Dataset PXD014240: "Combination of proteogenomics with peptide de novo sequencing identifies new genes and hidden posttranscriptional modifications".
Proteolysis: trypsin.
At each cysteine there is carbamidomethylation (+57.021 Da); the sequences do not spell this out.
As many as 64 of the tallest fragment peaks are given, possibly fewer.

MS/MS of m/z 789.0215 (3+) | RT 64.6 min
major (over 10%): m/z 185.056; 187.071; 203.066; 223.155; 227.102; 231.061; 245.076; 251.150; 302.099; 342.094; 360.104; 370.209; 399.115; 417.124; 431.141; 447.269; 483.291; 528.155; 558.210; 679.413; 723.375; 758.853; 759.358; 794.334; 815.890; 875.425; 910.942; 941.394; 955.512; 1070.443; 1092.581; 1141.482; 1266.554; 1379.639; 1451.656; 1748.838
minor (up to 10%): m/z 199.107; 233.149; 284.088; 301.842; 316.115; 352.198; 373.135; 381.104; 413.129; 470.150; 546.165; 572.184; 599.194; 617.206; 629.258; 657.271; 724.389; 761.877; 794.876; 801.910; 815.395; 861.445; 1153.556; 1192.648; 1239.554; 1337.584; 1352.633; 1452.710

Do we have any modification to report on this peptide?
Modifications to report: none.

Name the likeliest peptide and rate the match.
GEDDEAPESEDVHFEPVIHLT
Reliability: 99%

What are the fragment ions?
* 187.07 = b2
* 233.15 = y2
* 284.09 = b3-H2O
* 302.10 = b3
* 316.12 = DEA internal
* 342.09 = EDD-H2O internal
* 352.20 = y3-H2O
* 360.10 = EDD internal
* 370.21 = y3
* 399.12 = b4-H2O
* 417.12 = b4
* 431.14 = DDEA internal
* 447.27 = PVIH internal
* 483.29 = y4
* 528.16 = b5-H2O
* 546.17 = b5
* 599.19 = b6-H2O
* 617.21 = b6
* 657.27 = PESEDV internal
* 679.41 = y6
* 761.88 = y13²⁺
* 955.51 = y8
* 1092.58 = y9
* 1748.84 = y15